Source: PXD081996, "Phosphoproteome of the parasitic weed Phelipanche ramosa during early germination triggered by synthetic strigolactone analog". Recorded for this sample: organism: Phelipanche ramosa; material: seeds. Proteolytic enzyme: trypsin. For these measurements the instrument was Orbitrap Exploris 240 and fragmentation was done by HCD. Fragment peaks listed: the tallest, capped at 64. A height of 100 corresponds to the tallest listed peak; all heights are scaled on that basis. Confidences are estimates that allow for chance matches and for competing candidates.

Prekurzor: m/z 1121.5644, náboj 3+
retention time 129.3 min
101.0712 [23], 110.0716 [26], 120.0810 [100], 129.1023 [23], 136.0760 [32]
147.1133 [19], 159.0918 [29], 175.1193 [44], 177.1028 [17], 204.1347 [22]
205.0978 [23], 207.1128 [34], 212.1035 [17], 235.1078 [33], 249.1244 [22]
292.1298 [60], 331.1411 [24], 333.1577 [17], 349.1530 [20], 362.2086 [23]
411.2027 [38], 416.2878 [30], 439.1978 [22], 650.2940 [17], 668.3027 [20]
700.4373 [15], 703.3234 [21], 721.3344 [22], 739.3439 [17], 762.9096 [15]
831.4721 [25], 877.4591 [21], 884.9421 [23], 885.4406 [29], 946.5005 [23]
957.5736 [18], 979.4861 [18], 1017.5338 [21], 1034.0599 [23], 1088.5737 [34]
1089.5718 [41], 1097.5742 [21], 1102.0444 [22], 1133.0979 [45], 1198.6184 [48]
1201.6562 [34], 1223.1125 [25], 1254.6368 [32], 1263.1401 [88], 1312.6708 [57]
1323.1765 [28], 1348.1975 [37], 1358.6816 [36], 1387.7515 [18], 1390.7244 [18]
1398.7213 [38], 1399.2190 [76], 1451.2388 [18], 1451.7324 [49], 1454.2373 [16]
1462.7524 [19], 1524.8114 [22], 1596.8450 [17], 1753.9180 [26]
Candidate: SFGFQTAVEMAQ(deam)EAISAAHVEAESAVNGIGLVK
ID confidence: leaning, 75%
Other possibilities: none close
Peak identities: y(1) = 147.1133; y(4) = 416.2878; y(7) = 700.4373; y(10) = 957.5736; y(22) 2+ = 1097.5742; y(23) 2+ = 1133.0979; y(24) 2+ = 1198.6184; y(25) 2+ = 1263.1401; y(26) 2+ = 1312.6708; y(27) 2+ = 1348.1975; y(28) 2+ = 1398.7213; y(29) 2+ = 1462.7524; b(2) = 235.1078; b(3) = 292.1298; b(4) = 439.1978; b(6) = 668.3027; b(7) = 739.3439; y(1)-H2O = 129.1023; y(22)-H2O 2+ = 1088.5737; y(25)-NH3 2+ = 1254.6368; y(29)-NH3 2+ = 1454.2373; b(6)-H2O = 650.2940; b(7)-H2O = 721.3344; a(2) = 207.1128; a(4) = 411.2027; internal FG-CO = 177.1028; internal FG = 205.0978; internal GFQ = 333.1577; Q immonium = 101.0712; H immonium = 110.0716; F immonium = 120.0810; y(28) 2+ 13C = 1399.2190